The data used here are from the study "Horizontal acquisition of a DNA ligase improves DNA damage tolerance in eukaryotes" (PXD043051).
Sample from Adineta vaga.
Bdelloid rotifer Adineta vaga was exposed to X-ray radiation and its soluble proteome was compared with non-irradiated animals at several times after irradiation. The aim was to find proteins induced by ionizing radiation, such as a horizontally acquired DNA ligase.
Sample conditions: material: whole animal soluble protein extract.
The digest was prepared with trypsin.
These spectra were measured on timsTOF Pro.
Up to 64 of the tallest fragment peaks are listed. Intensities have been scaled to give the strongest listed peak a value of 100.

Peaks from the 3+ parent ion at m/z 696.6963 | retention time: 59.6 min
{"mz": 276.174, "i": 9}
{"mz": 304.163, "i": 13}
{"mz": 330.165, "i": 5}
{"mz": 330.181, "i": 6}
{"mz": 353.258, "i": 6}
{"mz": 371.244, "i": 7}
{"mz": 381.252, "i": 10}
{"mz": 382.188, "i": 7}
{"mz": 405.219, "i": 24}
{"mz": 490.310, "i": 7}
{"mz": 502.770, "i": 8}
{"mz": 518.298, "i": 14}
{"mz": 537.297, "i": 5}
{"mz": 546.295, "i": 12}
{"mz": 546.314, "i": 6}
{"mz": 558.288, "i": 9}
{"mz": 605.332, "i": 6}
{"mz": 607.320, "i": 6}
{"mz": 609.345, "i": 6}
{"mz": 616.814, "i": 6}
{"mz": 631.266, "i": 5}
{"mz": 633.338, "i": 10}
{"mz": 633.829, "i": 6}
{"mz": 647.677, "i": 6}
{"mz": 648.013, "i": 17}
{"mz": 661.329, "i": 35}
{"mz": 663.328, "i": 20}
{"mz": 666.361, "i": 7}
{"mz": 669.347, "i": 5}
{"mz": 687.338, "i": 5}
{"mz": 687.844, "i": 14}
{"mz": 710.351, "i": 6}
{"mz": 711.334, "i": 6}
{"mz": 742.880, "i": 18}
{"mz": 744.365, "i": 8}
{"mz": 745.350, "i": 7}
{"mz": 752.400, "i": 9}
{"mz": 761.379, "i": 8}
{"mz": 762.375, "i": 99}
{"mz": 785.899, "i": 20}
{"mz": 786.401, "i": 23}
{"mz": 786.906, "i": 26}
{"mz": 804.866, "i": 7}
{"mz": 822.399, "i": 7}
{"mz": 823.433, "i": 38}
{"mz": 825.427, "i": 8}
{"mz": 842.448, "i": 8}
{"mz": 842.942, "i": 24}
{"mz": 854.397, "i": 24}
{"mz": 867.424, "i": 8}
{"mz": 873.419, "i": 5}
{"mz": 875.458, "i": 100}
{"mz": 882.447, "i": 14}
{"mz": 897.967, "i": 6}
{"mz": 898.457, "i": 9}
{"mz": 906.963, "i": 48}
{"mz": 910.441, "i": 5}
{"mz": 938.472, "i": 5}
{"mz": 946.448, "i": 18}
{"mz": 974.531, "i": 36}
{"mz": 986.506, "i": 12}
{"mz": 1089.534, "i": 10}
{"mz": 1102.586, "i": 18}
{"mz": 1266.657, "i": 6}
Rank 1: FKEISFAYQVLTDENKR
Confidence: very high
Monoisotopic mass: 2087.0688 Da
Mass error: -0.8 ppm
Intensity explained: 63%
Backbone bonds with an ion: 13 of 16
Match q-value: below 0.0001
Observed mass: 2087.067 Da
Peak identities: [(276.174, "b2"), (330.165, "internal EIS"), (405.219, "b3"), (518.298, "b4"), (546.295, "y4"), (605.332, "b5"), (607.320, "b10²⁺"), (633.338, "y10²⁺"), (647.677, "y16³⁺"), (661.329, "y5"), (744.365, "y6-H2O"), (745.350, "y6-NH3"), (752.400, "b6"), (762.375, "y6"), (785.899, "y13²⁺"), (786.401, "y13²⁺ M+1"), (786.906, "y13²⁺ M+2"), (823.433, "b7"), (842.448, "y14²⁺"), (875.458, "y7"), (897.967, "y15-H2O²⁺"), (898.457, "y15-NH3²⁺"), (906.963, "y15²⁺"), (974.531, "y8"), (986.506, "b8"), (1102.586, "y9")]